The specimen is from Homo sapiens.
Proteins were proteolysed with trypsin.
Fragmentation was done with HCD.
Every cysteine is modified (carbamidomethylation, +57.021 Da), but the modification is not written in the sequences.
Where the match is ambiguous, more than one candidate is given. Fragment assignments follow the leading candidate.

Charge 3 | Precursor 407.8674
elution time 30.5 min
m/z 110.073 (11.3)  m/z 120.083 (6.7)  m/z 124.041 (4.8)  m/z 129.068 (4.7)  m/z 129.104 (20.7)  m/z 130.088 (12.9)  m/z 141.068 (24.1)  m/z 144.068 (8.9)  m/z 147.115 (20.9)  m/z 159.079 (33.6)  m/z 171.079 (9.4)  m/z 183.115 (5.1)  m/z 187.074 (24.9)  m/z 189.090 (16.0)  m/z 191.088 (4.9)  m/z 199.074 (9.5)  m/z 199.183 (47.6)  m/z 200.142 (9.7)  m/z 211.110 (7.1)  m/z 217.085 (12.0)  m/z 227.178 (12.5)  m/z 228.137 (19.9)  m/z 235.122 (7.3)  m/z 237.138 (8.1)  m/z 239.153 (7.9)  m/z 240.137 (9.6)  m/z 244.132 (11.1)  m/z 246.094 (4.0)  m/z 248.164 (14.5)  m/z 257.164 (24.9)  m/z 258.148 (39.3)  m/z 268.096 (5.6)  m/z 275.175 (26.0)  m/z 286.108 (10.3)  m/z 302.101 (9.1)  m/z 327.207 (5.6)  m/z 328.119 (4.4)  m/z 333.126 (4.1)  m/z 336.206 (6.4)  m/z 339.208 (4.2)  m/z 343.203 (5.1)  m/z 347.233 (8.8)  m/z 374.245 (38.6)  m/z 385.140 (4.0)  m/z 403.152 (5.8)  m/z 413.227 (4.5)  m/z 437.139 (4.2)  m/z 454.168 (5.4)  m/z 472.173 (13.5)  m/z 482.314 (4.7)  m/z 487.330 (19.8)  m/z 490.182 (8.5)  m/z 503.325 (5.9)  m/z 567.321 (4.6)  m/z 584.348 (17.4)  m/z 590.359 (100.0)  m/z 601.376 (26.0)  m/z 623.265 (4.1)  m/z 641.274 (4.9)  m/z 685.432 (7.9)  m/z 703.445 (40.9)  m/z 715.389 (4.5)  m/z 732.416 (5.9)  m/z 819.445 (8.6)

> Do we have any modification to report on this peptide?
No, none to report.

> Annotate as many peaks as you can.
147.115: y1 +K | 275.175: y2 +Q | 374.245: y3 +V | 487.330: y4 +L | 601.376: y5 +N | 732.416: y6 +M | 819.445: y7 +S | 187.074: b2 +GE | 302.101: b3 +D | 403.152: b4 +T | 490.182: b5 +S | 129.104: y1-H2O | 130.088: y1-NH3 | 257.164: y2-H2O | 258.148: y2-NH3 | 584.348: y5-NH3 | 715.389: y6-NH3 | 385.140: b4-H2O | 472.173: b5-H2O | 159.079: a2 | 327.207: NLV internal | 333.126: SMN internal

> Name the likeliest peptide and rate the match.
GEDTSMNLVQK
Assignment confidence: 0.99

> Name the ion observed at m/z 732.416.
The peak at m/z 732.416 is y6: the last 6 residues (MNLVQK), charge 1+.